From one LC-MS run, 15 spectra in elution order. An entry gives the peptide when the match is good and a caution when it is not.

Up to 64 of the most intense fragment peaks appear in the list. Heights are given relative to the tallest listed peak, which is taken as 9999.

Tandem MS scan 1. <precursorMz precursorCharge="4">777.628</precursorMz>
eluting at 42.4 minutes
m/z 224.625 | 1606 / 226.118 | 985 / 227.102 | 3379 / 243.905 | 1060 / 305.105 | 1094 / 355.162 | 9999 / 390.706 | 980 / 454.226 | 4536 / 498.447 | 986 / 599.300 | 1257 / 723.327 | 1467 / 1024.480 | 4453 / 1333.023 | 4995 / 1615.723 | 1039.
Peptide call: QPEPEAAPEQVPEQVPEQVPEQAPEPEK as its M+1 isotope, low, 55%
Peak assignments: [(599.300, "y5"), (1024.480, "y9"), (226.118, "b2"), (355.162, "b3"), (723.327, "b7"), (227.102, "int PE"), (454.226, "int PEQV")]

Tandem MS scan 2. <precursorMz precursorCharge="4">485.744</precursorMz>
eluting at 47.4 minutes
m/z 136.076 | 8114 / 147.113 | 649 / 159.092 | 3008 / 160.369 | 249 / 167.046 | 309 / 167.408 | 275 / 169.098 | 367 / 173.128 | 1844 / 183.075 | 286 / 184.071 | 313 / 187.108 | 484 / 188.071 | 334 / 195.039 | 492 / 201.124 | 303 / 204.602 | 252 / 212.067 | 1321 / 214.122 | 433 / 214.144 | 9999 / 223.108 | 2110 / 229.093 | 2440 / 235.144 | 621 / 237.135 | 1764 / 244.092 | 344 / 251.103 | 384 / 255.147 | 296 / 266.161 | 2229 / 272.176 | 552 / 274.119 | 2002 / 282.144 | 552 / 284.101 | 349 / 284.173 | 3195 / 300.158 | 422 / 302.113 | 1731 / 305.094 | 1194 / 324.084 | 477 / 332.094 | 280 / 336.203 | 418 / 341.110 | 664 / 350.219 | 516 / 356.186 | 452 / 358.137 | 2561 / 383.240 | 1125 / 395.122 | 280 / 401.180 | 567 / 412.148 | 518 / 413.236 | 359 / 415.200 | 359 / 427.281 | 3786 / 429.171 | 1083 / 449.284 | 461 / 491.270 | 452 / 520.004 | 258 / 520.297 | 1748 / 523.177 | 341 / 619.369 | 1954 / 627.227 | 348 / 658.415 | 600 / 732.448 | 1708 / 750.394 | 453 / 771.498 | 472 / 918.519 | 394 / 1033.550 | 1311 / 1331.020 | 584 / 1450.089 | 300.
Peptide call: NNEAQSYVDWLVHVHK as its M+1 isotope, very high, 99%
Peak assignments: [(147.113, "y1"), (284.173, "y2"), (383.240, "y3"), (520.297, "y4"), (619.369, "y5"), (732.448, "y6"), (918.519, "y7"), (1033.550, "y8"), (229.093, "b2"), (358.137, "b3"), (429.171, "b4"), (266.161, "y2-18"), (212.067, "b2-17"), (341.110, "b3-17"), (412.148, "b4-17"), (627.227, "b6-17"), (401.180, "a4"), (223.108, "int SY-28"), (237.135, "int VH"), (244.092, "int NE"), (251.103, "int SY"), (274.119, "int DW-28"), (302.113, "int DW"), (336.203, "int VHV"), (350.219, "int LVH"), (415.200, "int DWL"), (449.284, "int LVHV"), (136.076, "imm Y"), (159.092, "imm W")]

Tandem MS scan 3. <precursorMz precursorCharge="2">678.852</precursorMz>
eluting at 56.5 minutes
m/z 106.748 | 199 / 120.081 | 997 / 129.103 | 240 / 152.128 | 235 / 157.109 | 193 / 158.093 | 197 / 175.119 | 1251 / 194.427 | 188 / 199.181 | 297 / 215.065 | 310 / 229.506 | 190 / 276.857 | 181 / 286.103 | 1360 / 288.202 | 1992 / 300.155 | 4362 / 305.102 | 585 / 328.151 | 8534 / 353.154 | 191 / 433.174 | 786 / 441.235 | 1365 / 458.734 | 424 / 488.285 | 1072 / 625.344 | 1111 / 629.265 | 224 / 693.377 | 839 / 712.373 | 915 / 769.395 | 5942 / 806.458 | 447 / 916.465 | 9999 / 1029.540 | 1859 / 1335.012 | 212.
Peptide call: (+27.99)-ADLIFGSHAELR, high, 90%
Peak assignments: [(175.119, "y1"), (288.202, "y2"), (488.285, "y4"), (625.344, "y5"), (712.373, "y6"), (769.395, "y7"), (916.465, "y8"), (458.734, "y8(2+)"), (1029.540, "y9"), (215.065, "b2"), (328.151, "b3"), (441.235, "b4"), (157.109, "y1-18"), (158.093, "y1-17"), (300.155, "a3"), (353.154, "int GSHA"), (120.081, "imm F")]

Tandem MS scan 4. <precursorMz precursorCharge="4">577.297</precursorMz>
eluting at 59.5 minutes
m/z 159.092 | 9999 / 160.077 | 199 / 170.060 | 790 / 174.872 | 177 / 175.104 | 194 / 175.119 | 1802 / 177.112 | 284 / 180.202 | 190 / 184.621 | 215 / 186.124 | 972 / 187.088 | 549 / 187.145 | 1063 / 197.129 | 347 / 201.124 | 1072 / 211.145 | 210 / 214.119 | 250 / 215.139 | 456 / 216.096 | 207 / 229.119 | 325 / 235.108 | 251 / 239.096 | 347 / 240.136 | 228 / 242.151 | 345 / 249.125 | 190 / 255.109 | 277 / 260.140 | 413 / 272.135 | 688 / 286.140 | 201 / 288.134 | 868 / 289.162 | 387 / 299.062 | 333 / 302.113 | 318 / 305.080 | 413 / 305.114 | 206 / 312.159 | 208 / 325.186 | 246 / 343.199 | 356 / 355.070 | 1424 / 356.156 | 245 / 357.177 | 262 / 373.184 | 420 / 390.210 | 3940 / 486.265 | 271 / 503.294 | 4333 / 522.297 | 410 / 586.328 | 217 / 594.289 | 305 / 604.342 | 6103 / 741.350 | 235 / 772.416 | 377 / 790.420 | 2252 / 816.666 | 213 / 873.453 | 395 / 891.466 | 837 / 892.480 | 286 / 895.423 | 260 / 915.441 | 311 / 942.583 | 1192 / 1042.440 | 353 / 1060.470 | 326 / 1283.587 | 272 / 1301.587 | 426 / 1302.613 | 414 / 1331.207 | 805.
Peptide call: EKKDEEWDIGAITWTLTNR as its M+1 isotope, very high, 99%
Peak assignments: [(175.119, "y1"), (289.162, "y2"), (390.210, "y3"), (503.294, "y4"), (604.342, "y5"), (790.420, "y6"), (891.466, "y7"), (272.135, "y2-17"), (373.184, "y3-17"), (486.265, "y4-17"), (586.328, "y5-18"), (772.416, "y6-18"), (873.453, "y7-18"), (240.136, "b2-18"), (184.621, "b3-18(2+)"), (1042.440, "b8-18"), (1283.587, "b11-18"), (187.145, "int IT-28"), (197.129, "int IT-18"), (201.124, "int DI-28"), (215.139, "int IT"), (216.096, "int TN"), (229.119, "int DI"), (242.151, "int IGA"), (260.140, "int TW-28"), (286.140, "int DIG"), (288.134, "int TW"), (302.113, "int WD"), (343.199, "int GAIT"), (357.177, "int DIGA"), (159.092, "imm W")]

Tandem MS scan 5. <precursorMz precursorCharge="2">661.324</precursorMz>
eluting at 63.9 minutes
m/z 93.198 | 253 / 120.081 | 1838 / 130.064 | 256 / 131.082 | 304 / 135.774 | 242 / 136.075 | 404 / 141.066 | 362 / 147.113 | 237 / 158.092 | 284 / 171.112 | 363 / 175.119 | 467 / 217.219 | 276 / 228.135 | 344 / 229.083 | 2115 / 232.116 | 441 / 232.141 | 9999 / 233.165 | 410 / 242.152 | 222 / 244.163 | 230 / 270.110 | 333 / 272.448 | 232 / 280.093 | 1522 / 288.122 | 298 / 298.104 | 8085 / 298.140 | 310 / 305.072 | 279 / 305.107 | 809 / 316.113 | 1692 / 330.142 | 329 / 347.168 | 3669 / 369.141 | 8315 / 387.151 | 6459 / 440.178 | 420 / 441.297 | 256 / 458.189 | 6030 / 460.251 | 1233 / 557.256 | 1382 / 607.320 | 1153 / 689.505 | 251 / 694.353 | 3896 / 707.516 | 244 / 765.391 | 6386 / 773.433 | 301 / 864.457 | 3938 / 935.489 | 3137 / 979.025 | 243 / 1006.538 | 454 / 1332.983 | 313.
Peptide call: DEALQAFSEK(+27.99)R, high, 85%
Peak assignments: [(175.119, "y1"), (460.251, "y3"), (694.353, "y5"), (765.391, "y6"), (1006.538, "y8"), (316.113, "b3"), (557.256, "b5"), (158.092, "y1-17"), (298.104, "b3-18"), (288.122, "a3"), (120.081, "imm F")]

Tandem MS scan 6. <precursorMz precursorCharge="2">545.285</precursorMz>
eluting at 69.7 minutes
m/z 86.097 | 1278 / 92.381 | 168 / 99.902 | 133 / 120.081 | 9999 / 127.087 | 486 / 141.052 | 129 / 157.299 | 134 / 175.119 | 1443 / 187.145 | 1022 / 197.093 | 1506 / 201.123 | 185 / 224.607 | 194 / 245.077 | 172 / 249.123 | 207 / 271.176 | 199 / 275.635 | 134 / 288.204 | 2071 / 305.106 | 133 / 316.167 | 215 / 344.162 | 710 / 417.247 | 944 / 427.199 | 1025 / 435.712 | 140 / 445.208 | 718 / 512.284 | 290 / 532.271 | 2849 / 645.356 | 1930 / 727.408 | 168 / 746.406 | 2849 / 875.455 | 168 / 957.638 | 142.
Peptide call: VN(-17.03)FTIDEIR, moderate, 75%
Peak assignments: [(175.119, "y1"), (288.204, "y2"), (417.247, "y3"), (532.271, "y4"), (645.356, "y5"), (746.406, "y6"), (197.093, "b2"), (344.162, "b3"), (445.208, "b4"), (271.176, "y2-17"), (875.455, "y7-18"), (427.199, "b4-18"), (316.167, "a3"), (245.077, "int DE"), (249.123, "int FT"), (86.097, "imm L/I"), (120.081, "imm F")]

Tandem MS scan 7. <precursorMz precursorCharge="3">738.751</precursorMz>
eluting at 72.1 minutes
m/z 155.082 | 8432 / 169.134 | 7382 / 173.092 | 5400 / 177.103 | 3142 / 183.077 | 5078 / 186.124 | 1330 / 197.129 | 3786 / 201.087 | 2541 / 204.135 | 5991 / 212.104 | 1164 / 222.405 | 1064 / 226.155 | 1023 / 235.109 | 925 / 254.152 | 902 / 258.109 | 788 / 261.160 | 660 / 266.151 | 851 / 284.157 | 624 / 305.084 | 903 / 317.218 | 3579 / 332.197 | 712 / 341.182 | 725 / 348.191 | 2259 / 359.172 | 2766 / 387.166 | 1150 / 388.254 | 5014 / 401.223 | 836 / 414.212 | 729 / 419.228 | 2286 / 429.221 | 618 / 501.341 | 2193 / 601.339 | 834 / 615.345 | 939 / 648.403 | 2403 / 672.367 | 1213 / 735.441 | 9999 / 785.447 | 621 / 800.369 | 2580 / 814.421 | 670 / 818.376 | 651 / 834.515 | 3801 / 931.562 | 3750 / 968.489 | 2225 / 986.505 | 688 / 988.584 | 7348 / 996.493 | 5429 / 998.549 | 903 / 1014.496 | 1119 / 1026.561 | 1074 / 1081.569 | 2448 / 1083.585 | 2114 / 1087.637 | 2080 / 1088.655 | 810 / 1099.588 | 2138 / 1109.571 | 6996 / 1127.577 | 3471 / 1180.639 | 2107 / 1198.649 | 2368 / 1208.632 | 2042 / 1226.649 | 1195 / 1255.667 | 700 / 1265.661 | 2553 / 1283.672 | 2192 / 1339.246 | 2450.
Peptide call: EAGFQT(+27.99)RPVLVGPVSFLALGK, high, 85%
Peak assignments: [(204.135, "y2"), (317.218, "y3"), (388.254, "y4"), (501.341, "y5"), (648.403, "y6"), (735.441, "y7"), (834.515, "y8"), (931.562, "y9"), (988.584, "y10"), (1087.637, "y11"), (201.087, "b2"), (258.109, "b3"), (818.376, "b7"), (1014.496, "b9"), (1127.577, "b10"), (1226.649, "b11"), (1283.672, "b12"), (186.124, "y2-18"), (183.077, "b2-18"), (387.166, "b4-18"), (800.369, "b7-18"), (996.493, "b9-18"), (1109.571, "b10-18"), (1208.632, "b11-18"), (1265.661, "b12-18"), (173.092, "a2"), (986.505, "a9"), (1099.588, "a10"), (155.082, "int GP"), (169.134, "int PV-28"), (197.129, "int PV"), (235.109, "int SF"), (261.160, "int FL"), (332.197, "int FLA"), (341.182, "int GPVS"), (348.191, "int SFL"), (414.212, "int QT(+27.99)R"), (419.228, "int SFLA")]

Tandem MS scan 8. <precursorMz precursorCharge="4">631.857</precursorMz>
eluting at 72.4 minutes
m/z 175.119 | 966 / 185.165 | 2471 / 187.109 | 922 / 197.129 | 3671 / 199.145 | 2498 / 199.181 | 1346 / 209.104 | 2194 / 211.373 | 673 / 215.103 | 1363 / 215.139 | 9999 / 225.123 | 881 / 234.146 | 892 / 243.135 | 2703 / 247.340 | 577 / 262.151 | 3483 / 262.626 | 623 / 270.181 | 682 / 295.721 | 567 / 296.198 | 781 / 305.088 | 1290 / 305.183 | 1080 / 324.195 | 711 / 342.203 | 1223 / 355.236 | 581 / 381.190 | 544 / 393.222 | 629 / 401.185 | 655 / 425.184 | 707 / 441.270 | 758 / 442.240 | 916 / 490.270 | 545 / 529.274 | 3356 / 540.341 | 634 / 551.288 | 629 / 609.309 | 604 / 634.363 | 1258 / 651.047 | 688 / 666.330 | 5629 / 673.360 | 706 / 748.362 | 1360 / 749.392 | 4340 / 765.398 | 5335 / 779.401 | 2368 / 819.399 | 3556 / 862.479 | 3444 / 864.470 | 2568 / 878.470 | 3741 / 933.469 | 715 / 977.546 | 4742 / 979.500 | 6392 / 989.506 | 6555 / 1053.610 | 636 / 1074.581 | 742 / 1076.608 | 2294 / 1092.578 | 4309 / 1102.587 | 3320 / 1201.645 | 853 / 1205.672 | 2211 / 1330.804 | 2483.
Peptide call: ELVDTAHALGIVVLLDVVHSHASK as its M+1 isotope, very high, 99%
Peak assignments: [(234.146, "y2"), (305.183, "y3"), (442.240, "y4"), (529.274, "y5"), (666.330, "y6"), (765.398, "y7"), (864.470, "y8"), (979.500, "y9"), (1092.578, "y10"), (1205.672, "y11"), (243.135, "b2"), (342.203, "b3"), (1074.581, "y10-18"), (225.123, "b2-18"), (324.195, "b3-18"), (748.362, "b7-18"), (819.399, "b8-18"), (989.506, "b10-18"), (1102.587, "b11-18"), (1201.645, "b12-18"), (215.139, "a2"), (187.109, "int VD-28"), (199.145, "int VV"), (209.104, "int AH"), (215.103, "int VD"), (270.181, "int GIV"), (355.236, "int ALGI"), (381.190, "int TAHA"), (393.222, "int AHAL"), (441.270, "int VLLD")]

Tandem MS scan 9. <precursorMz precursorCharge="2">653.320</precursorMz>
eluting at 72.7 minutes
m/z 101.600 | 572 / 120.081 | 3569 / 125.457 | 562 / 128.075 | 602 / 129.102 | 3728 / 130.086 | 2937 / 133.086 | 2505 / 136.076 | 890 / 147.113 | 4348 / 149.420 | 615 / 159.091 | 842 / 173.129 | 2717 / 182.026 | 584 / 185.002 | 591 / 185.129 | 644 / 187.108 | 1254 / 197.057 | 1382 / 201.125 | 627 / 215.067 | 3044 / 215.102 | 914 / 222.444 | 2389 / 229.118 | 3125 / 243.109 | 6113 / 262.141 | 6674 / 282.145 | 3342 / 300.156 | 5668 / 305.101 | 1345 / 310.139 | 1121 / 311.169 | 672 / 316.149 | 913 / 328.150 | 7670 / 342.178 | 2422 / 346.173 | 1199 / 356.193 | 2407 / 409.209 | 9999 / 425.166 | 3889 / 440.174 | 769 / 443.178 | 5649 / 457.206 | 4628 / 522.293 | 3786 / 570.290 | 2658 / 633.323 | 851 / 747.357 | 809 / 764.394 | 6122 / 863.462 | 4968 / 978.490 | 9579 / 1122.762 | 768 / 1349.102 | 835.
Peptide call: (+27.99)-DALDVNQIFDK, high, 85%
Peak assignments: [(147.113, "y1"), (262.141, "y2"), (409.209, "y3"), (522.293, "y4"), (764.394, "y6"), (863.462, "y7"), (978.490, "y8"), (215.067, "b2"), (328.150, "b3"), (443.178, "b4"), (129.102, "y1-18"), (130.086, "y1-17"), (633.323, "y5-17"), (197.057, "b2-18"), (310.139, "b3-18"), (425.166, "b4-18"), (300.156, "a3"), (185.129, "int AL"), (187.108, "int DV-28"), (201.125, "int LD-28"), (215.102, "int DV"), (229.118, "int LD"), (243.109, "int NQ"), (342.178, "int VNQ"), (356.193, "int NQI"), (457.206, "int DVNQ"), (120.081, "imm F")]

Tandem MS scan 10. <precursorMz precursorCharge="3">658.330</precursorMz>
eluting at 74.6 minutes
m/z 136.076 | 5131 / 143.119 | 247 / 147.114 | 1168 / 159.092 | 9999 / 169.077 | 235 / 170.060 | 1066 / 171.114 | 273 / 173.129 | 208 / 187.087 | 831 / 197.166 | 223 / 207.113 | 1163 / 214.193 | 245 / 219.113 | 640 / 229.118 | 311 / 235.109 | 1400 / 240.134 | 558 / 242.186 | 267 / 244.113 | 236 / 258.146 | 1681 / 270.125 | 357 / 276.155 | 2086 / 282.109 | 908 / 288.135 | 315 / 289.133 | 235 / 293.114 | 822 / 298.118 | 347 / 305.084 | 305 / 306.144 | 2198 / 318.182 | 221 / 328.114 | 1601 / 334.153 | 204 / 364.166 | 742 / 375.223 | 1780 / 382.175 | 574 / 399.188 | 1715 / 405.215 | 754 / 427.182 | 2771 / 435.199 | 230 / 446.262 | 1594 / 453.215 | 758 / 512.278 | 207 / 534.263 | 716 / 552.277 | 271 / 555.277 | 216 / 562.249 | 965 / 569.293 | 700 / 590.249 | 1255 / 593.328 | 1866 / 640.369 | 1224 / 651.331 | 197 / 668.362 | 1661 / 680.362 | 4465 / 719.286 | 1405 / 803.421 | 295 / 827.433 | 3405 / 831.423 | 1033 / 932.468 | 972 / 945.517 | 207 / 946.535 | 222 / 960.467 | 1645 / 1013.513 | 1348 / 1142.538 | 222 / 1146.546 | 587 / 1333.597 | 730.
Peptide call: KLPS(+27.99)DVYEWFSFAVEK, low, 60%; or (+27.99)-KLPSDVYEWFSFAVEK, very low, 30%
Peak assignments (top candidate): [(147.114, "y1"), (276.155, "y2"), (375.223, "y3"), (446.262, "y4"), (593.328, "y5"), (680.362, "y6"), (827.433, "y7"), (1013.513, "y8"), (1142.538, "y9"), (242.186, "b2"), (569.293, "b5"), (668.362, "b6"), (831.423, "b7"), (960.467, "b8"), (1146.546, "b9"), (258.146, "y2-18"), (405.215, "y7-18(2+)"), (651.331, "b6-17"), (214.193, "a2"), (640.369, "a6"), (932.468, "a8"), (143.119, "int AV-28"), (171.114, "int AV"), (207.113, "int FS-28"), (219.113, "int FA"), (229.118, "int VE"), (235.109, "int FS"), (288.135, "int SFA-18"), (293.114, "int YE"), (306.144, "int SFA"), (318.182, "int FAV"), (328.114, "int PS(+27.99)D"), (334.153, "int WF"), (364.166, "int FSF-18"), (382.175, "int FSF"), (427.182, "int PS(+27.99)DV"), (453.215, "int FSFA"), (590.249, "int PS(+27.99)DVY"), (719.286, "int PS(+27.99)DVYE"), (136.076, "imm Y"), (159.092, "imm W")]

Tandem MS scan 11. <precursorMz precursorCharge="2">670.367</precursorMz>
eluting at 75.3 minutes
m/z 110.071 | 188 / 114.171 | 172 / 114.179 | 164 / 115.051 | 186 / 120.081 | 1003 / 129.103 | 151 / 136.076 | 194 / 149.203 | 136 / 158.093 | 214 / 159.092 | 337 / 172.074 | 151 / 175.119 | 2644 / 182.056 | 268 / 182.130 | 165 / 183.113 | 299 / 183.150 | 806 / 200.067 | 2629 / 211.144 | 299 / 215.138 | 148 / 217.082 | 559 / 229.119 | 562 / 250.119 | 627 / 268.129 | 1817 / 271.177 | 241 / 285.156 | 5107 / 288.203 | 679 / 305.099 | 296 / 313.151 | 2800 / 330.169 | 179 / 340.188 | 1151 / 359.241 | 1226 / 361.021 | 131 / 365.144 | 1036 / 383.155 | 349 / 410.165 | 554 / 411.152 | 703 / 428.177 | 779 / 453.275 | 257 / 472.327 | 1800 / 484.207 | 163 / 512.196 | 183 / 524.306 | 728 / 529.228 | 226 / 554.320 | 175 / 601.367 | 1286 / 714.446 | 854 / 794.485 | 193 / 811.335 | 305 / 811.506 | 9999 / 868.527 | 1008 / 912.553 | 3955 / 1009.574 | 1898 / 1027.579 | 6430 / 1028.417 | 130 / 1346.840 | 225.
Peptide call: (+27.99)-GNIDTPLELAIR, high, 85%
Peak assignments: [(175.119, "y1"), (288.203, "y2"), (359.241, "y3"), (472.327, "y4"), (601.367, "y5"), (714.446, "y6"), (811.506, "y7"), (912.553, "y8"), (1027.579, "y9"), (200.067, "b2"), (313.151, "b3"), (428.177, "b4"), (529.228, "b5"), (158.093, "y1-17"), (271.177, "y2-17"), (794.485, "y7-17"), (1009.574, "y9-18"), (182.056, "b2-18"), (410.165, "b4-18"), (411.152, "b4-17"), (512.196, "b5-17"), (172.074, "a2"), (285.156, "a3"), (183.150, "int PL-28"), (211.144, "int PL"), (217.082, "int DT"), (229.119, "int ID"), (330.169, "int IDT"), (340.188, "int PLE"), (453.275, "int PLEL"), (524.306, "int PLELA")]

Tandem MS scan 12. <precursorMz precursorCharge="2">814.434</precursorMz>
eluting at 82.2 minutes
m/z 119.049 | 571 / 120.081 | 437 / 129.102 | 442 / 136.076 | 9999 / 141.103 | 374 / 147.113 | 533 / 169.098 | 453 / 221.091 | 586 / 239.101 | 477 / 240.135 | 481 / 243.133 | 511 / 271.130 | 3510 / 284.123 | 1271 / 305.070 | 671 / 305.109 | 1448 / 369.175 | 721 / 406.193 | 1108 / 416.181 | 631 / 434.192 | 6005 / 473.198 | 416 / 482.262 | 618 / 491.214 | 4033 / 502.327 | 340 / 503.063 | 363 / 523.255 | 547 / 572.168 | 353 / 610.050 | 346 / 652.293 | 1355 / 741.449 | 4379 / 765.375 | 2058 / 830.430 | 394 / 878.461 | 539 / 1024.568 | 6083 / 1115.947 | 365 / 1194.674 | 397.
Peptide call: (+27.99)-EIYGLPADPAAELIK, high, 90%
Peak assignments: [(147.113, "y1"), (502.327, "y4"), (741.449, "y7"), (1024.568, "y10"), (1194.674, "y12"), (271.130, "b2"), (434.192, "b3"), (491.214, "b4"), (129.102, "y1-18"), (416.181, "b3-18"), (243.133, "a2"), (141.103, "int PA-28"), (169.098, "int PA"), (221.091, "int YG"), (240.135, "int PAA"), (284.123, "int PAD"), (369.175, "int PAAE"), (482.262, "int PAAEL"), (523.255, "int PADPAA"), (136.076, "imm Y")]

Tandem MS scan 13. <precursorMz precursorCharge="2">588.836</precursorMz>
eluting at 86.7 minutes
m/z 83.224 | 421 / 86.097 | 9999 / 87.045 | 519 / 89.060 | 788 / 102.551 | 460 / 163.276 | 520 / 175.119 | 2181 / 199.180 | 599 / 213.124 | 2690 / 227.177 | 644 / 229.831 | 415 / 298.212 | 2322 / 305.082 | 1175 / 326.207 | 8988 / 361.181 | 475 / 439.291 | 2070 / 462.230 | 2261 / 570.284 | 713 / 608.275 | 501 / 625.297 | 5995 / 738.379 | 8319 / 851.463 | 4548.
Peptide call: (+27.99)-IALLLYTGER, high, 90%
Peak assignments: [(175.119, "y1"), (361.181, "y3"), (462.230, "y4"), (625.297, "y5"), (738.379, "y6"), (851.463, "y7"), (213.124, "b2"), (326.207, "b3"), (439.291, "b4"), (298.212, "a3"), (199.180, "int LL-28"), (227.177, "int LL"), (86.097, "imm L/I")]

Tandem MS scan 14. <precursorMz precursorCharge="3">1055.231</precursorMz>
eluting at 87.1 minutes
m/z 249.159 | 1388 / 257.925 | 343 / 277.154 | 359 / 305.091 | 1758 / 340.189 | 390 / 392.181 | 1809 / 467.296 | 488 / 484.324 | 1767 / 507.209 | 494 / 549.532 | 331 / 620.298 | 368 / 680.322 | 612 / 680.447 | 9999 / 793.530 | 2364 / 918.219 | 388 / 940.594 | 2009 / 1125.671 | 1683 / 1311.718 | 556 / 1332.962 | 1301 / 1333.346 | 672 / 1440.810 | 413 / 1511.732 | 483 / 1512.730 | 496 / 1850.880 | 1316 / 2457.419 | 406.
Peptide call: LYDLDIVQLHGDEPLEWANFIPVPVIR as its M+2 isotope, high, 90%
Peak assignments: [(484.324, "y4"), (680.447, "y6"), (793.530, "y7"), (940.594, "y8"), (1125.671, "y10"), (1440.810, "y12"), (277.154, "b2"), (392.181, "b3"), (620.298, "b5"), (1511.732, "b13"), (1850.880, "b16"), (467.296, "y4-17"), (249.159, "a2"), (340.189, "int EPL"), (507.209, "int YDLD"), (1512.730, "b13 M+1")]

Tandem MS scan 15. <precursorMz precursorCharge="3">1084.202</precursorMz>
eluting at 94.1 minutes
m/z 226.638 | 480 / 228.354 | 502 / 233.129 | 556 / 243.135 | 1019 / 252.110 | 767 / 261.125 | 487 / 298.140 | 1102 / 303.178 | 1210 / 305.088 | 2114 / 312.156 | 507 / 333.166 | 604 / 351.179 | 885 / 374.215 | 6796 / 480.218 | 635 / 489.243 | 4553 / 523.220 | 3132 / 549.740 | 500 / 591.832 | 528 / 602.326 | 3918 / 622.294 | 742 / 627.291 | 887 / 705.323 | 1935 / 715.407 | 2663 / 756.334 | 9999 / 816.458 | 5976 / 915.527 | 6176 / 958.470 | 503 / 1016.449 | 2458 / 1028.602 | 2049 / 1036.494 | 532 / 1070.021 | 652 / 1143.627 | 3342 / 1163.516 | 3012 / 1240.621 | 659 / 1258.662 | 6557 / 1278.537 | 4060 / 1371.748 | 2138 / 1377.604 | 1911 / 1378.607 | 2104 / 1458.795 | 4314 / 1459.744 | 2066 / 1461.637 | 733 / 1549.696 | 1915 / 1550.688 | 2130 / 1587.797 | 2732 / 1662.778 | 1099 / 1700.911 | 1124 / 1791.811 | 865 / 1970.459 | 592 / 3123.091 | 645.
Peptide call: HNVEFEPYFDVTALESIDDIVTLLDAGAR as its M+1 isotope, very high, 99%
Peak assignments: [(303.178, "y3"), (374.215, "y4"), (489.243, "y5"), (602.326, "y6"), (715.407, "y7"), (816.458, "y8"), (915.527, "y9"), (1028.602, "y10"), (1143.627, "y11"), (1258.662, "y12"), (1371.748, "y13"), (1458.795, "y14"), (1587.797, "y15"), (1700.911, "y16"), (252.110, "b2"), (351.179, "b3"), (480.218, "b4"), (627.291, "b5"), (756.334, "b6"), (1016.449, "b8"), (1163.516, "b9"), (1278.537, "b10"), (1377.604, "b11"), (1549.696, "b13"), (1662.778, "b14"), (1791.811, "b15"), (333.166, "b3-18"), (1461.637, "b12-17"), (233.129, "int PY-28"), (243.135, "int LE"), (261.125, "int PY"), (523.220, "int PYFD"), (1378.607, "b11 M+1"), (1550.688, "b13 M+1")]

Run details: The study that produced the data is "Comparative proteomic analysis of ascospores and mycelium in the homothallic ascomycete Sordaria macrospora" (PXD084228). The analysed material came from Sordaria macrospora. Mycelium (liquid SWG, 4 days) or ascospores (solid SWG, 9-12 days) ground in liquid nitrogen, lysed; 12% SDS-PAGE lanes cut into 6 slices, in-gel digestion, C18 STAGE tips; nanoLC C18 on Q Exactive HF, data-dependent top-10 HCD. Sample details: genotype: wild type; medium: SWG medium. Digest: trypsin. The fragmentation method was HCD, and the measurements were made on Q Exactive HF.